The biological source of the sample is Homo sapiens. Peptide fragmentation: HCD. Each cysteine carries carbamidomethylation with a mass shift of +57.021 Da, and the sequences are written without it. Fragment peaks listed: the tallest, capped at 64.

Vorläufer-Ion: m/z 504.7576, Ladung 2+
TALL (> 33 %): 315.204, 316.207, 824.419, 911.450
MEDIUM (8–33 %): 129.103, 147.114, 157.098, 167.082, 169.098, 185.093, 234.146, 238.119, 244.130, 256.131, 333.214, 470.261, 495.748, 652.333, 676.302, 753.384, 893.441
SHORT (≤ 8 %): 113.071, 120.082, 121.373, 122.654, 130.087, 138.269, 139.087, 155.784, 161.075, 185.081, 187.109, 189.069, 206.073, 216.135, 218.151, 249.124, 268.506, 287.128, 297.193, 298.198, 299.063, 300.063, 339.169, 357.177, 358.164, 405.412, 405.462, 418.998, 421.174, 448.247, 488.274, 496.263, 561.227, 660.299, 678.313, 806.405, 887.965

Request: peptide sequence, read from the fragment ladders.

At charge 2+, a precursor m/z of 504.7576 gives a neutral mass of 1007.501 Da.

y series, read from the C-terminus, starting from water plus a proton (19.018):
y1 147.114: +128.096 = K
y2 234.146: +87.032 = S
y3 333.214: +99.068 = V
y4 448.247: +115.033 = D
y6 652.333: +204.086 = a mass that would fit F + G
y7 753.384: +101.051 = T
y8 824.419: +71.035 = A
y9 911.450: +87.031 = S
MH+ minus the last y ion: 97.06 = P

The b series goes from the N-terminus, and its starting value is a proton (1.007):
b2 185.093: +184.086 = a mass that would fit P + S
b3 256.131: +71.038 = A
b4 357.177: +101.046 = T
b(n) 676.302: +319.125 = residues left unassigned
The whole peptide (MH+ - H2O) lies 314.20 above the last b ion, matching residues left unassigned

Partial sequence: PSAT[204.086]DVSK.

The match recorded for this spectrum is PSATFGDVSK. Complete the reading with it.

FG weighs 204.090, for the gap of 204.086.
The peptide's calculated mass is 1007.492 Da.

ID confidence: almost certain
Peak labels: 120.082 = F immonium, 129.103 = y1-H2O, 130.087 = y1-NH3, 147.114 = y1, 157.098 = a2, 167.082 = b2-H2O, 169.098 = internal-VS-H2O, 185.093 = b2, 187.109 = internal-VS, 216.135 = y2-H2O, 234.146 = y2, 238.119 = b3-H2O, 244.130 = y5-H2O²⁺, 249.124 = internal-TF, 256.131 = b3, 315.204 = y3-H2O, 333.214 = y3, 339.169 = b4-H2O, 357.177 = b4, 421.174 = internal-TFGD, 448.247 = y4, 495.748 = precursor-H2O²⁺, 652.333 = y6, 676.302 = b7, 753.384 = y7, 806.405 = y8-H2O, 824.419 = y8, 893.441 = y9-H2O, 911.450 = y9